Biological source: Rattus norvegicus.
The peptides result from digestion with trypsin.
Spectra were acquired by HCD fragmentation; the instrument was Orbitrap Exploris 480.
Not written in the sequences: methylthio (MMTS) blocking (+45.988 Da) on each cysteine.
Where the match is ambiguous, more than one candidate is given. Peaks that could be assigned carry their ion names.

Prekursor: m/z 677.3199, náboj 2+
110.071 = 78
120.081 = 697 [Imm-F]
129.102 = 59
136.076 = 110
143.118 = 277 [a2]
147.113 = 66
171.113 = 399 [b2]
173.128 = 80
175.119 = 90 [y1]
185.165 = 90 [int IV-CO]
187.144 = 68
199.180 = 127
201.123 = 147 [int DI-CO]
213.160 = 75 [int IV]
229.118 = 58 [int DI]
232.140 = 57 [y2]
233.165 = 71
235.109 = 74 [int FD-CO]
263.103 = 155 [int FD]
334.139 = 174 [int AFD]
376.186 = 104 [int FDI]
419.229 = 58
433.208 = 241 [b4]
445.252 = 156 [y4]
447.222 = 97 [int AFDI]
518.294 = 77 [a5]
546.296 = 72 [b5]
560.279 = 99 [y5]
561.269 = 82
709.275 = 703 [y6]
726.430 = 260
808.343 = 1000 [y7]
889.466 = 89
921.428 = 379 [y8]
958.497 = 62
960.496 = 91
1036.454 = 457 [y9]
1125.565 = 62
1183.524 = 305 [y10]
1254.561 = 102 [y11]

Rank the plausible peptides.
VAFDIVCDNVGR
Match probability: 99%
Could also be: none